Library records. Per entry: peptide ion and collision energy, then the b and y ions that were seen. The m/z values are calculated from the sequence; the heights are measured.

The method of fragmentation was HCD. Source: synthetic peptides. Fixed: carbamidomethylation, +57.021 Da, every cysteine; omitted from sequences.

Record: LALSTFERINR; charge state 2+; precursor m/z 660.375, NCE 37
175.119 63 y1
185.128 100 b2
289.162 10 y2
298.213 14 b3
344.198 3 y5++
402.246 19 y3
417.733 6 y6++
459.756 4 b8++
468.257 8 y7++
511.773 11 y8++
558.347 10 y4
568.315 28 y9++
573.319 1 b10++
603.833 31 y10++
687.390 3 y5
834.458 5 y6
935.506 6 y7
1022.538 10 y8
1031.588 3 b9
1135.622 4 y9
1145.631 18 b10
1206.659 2 y10

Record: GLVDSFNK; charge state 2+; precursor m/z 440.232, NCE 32
147.113 30 y1
171.113 57 b2
261.156 58 y2
270.181 5 b3
355.179 2 y6++
408.224 20 y3
495.256 66 y4
610.283 100 y5
709.352 98 y6

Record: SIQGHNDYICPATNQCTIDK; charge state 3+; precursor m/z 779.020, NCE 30
147.113 8 y1
201.123 3 b2
262.140 19 y2
375.224 5 y3
376.670 2 b7++
458.201 8 b8++
476.271 8 y4
523.262 5 b5
574.274 39 y10++
594.759 2 b10++
636.302 18 y5
637.305 9 b6
654.290 21 y11++
752.332 24 b7
764.361 10 y6
878.404 20 y7
915.396 77 b8
979.451 43 y8
1028.480 75 b9
1050.488 17 y9
1147.541 100 y10
1188.510 24 b10
1307.572 12 y11

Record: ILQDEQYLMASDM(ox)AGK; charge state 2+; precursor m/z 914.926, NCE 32
147.113 17 y1
204.134 27 y2
227.175 47 b2
275.171 23 y3
355.234 27 b3
422.207 37 y4
470.261 13 b4
537.234 20 y5
599.304 13 b5
624.266 57 y6
695.303 100 y7
727.362 20 b6
826.343 100 y8
858.384 10 y15++
890.425 17 b7
939.427 73 y9
1102.491 77 y10
1230.549 27 y11
1359.592 20 y12
1474.619 33 y13
1602.677 17 y14

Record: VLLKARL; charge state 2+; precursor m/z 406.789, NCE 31
213.160 24 b2
244.171 5 y4++
288.203 2 y2
300.713 20 y5++
357.255 24 y6++
359.240 18 y3
487.335 73 y4
600.419 100 y5
713.503 20 y6

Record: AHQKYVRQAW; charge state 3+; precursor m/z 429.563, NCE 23
205.097 32 y1
209.103 42 b2
233.132 2 b4++
276.134 6 y2
314.664 5 b5++
337.162 8 b3
364.198 5 b6++
411.716 6 y6++
442.248 7 b7++
465.257 5 b4
475.764 5 y7++
506.278 20 b8++
539.793 43 y8++
541.796 100 b9++
560.294 16 y4
608.323 15 y9++
628.320 3 b5
659.362 15 y5
822.426 8 y6

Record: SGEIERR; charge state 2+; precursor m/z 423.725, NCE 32
145.061 32 b2
175.119 100 y1
274.103 51 b3
287.177 34 y4++
331.220 29 y2
336.669 5 b6++
351.698 13 y5++
380.209 24 y6++
387.187 4 b4
460.263 11 y3
516.230 4 b5
672.331 19 b6

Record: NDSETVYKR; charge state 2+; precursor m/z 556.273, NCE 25
175.119 20 y1
230.077 57 b2
303.214 9 y2
317.109 14 b3
333.700 3 y5++
398.222 1 y6++
441.738 100 y7++
446.152 10 b4
466.277 33 y3
499.251 47 y8++
547.199 7 b5
565.346 23 y4
646.268 5 b6
666.393 59 y5
795.436 33 y6
809.331 3 b7
882.468 76 y7
997.495 12 y8